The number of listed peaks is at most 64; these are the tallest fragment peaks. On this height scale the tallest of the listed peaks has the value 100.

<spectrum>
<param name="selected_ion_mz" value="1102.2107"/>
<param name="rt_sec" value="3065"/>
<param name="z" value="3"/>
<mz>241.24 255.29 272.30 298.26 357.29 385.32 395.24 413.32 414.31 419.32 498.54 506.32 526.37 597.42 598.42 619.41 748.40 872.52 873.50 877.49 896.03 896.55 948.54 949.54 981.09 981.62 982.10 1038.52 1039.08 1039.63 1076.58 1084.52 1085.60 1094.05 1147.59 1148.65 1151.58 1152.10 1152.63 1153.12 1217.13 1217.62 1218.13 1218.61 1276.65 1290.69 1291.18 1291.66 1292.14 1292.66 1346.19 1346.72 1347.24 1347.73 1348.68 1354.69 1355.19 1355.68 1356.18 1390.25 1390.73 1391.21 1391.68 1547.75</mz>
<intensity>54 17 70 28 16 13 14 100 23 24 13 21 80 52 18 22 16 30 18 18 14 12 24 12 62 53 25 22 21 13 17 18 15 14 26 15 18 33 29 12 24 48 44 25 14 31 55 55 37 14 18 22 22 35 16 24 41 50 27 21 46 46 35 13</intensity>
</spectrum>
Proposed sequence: [Formyl]-IVGDLAQFMVQNGLSRAEAEAQAEELSFPR, strong, 90%
Mods: formylation on the N-terminus | Calculated mass: 3303.6194 Da | Error: -2.8 ppm | Matched intensity: 52% | Backbone bonds with an ion: 22 of 29 | Source protein: Pyruvate carboxylase, mitochondrial (PC, P11498) | Protein positions: 913-942 | Residues whose order the peaks leave open: I1-V2, V10-N12, G13-L14, S15-R16, A17-E18, P29-R30
Annotation: b2 241.24; y2 272.30; b3 298.26; a4 385.32; b4-H2O 395.24; b4 413.32; b4 isotope 414.31; y3 419.32; y4 506.32; b5 526.37; b6 597.42; b6 isotope 598.42; y5 619.41; y6 748.40; b8 872.52; b8 isotope 873.50; y7 877.49; y16 2+ 896.03; y8 948.54; y8 isotope 949.54; y18 2+ 981.09; y9 1076.58; y10 1147.59; y10 isotope 1148.65; y21 2+ 1151.58; y22 2+ 1217.13; y11 1276.65; y23 2+ 1290.69; y12 1347.73; y12 isotope 1348.68; y24 2+ 1354.69; y25 2+ 1390.25; y14 1547.75

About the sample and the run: Origin (species): Homo sapiens. Streptavidin-agarose affinity purification of biotinylated proteins from one 15 cm dish; on-bead tryptic digestion; LC-MS/MS on LTQ Orbitrap with 45 or 60 min gradients; MaxQuant analysis. Experimental condition: strain: HEK293A; material: cells; genotype: co-transfected NTD-RRP1B and CTD-PP1g split TurboID; treatment: biotin labeling; time: 4 h biotin labeling; extract: streptavidin affinity purification, on-bead digestion. For digestion, trypsin was used. Note that the data were acquired on LTQ Orbitrap with HCD fragmentation. MS2 resolution: low (0.5 m/z tolerance).